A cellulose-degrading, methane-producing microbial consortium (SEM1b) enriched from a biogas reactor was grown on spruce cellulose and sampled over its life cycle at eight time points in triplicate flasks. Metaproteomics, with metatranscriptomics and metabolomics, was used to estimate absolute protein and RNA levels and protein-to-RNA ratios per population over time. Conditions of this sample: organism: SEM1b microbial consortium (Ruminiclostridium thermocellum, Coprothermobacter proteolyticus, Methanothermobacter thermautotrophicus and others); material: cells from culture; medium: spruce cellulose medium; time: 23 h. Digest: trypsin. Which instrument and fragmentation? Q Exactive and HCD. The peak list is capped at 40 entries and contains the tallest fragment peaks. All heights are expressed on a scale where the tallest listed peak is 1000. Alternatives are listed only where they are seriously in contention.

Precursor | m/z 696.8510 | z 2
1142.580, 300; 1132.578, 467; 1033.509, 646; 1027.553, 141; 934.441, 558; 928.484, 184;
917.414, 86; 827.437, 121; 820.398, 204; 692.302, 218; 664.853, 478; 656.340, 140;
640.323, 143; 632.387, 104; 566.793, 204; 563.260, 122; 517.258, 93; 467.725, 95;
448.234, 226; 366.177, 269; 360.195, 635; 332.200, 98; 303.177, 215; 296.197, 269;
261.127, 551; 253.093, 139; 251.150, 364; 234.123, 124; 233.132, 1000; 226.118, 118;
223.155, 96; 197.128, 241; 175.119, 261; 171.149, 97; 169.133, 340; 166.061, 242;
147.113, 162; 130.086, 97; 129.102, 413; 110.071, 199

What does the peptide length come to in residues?
Its length is 11 residues.

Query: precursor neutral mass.
Evaluating 2 × (m/z − 1.00728) gives 1391.687 Da.

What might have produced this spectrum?
M(ox)IVVNKEDC(cam)IR (confident)

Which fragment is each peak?
233.132 → a(2)
1033.509 → y(8)
360.195 → b(3)
934.441 → y(7)
261.127 → b(2)
664.853 → parent-CH4SO²⁺
1132.578 → y(9)
296.197 → b(3)-CH4SO
175.119 → y(1)
197.128 → b(2)-CH4SO
448.234 → y(3)
692.302 → y(5)
566.793 → y(9)²⁺
820.398 → y(6)
563.260 → y(4)
332.200 → a(3)
467.725 → y(7)²⁺
517.258 → y(8)²⁺
917.414 → y(7)-NH3

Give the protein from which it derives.
Ferredoxin (DNK57_05515, A0A842YQ73, Methanothermobacter thermautotrophicus), residues 1 to 11.

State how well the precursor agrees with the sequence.
Theoretical m/z = 696.8523, thus error = -1.9 ppm.

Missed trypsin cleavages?
1 missed, following K6.